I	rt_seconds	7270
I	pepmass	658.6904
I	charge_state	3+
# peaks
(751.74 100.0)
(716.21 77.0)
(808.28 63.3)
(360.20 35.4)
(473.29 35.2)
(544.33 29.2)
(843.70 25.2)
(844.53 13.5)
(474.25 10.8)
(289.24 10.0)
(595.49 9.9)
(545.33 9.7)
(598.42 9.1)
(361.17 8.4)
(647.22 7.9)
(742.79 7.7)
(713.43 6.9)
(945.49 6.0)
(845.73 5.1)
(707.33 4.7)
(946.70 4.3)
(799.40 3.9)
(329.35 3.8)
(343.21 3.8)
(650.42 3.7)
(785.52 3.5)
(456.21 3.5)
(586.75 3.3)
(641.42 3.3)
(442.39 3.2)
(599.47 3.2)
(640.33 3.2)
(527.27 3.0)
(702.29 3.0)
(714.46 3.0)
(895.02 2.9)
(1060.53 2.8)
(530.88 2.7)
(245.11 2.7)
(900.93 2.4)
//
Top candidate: (tmt)-VIGVDMTDEQLAIANR (99%)
Share of listed intensity explained: 87%
Source protein: Arsenite methyltransferase (PAPYR_6075, A0ABQ8UL97)
Protein positions: 98-113
Taxon: Paratrimastix pyriformis
Observed mass: 1973.049 Da
Residues whose order the peaks leave open: V1-I2, G3-V4, M6-T7, Q10-L11, N15-R16
Marked peaks:
ion	m/z
y2	289.24
y3-NH3	343.21
y3	360.20
y3 iso1	361.17
b2	442.39
y4-NH3	456.21
y4	473.29
y4 iso1	474.25
y5-NH3	527.27
b8 2+	530.88
y5	544.33
y5 iso1	545.33
b9 2+	595.49
b4	598.42
b4 iso1	599.47
y6-NH3	640.33
b10-H2O 2+	650.42
b5	713.43
b5 iso1	714.46
b11 2+	716.21
b12 2+	751.74
y7	785.52
b13 2+	808.28
b14 2+	843.70
b7	945.49
b8	1060.53

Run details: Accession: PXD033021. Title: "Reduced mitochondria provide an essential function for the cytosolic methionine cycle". The biological source of the sample is Paratrimastix pyriformis. The sample: material: cells; tmt channels: differential centrifugation subcellular fractions (LOPIT). Digestion protease: trypsin. Note that the data were acquired on Orbitrap Fusion with CID fragmentation. Fragment tolerance: 0.5 m/z.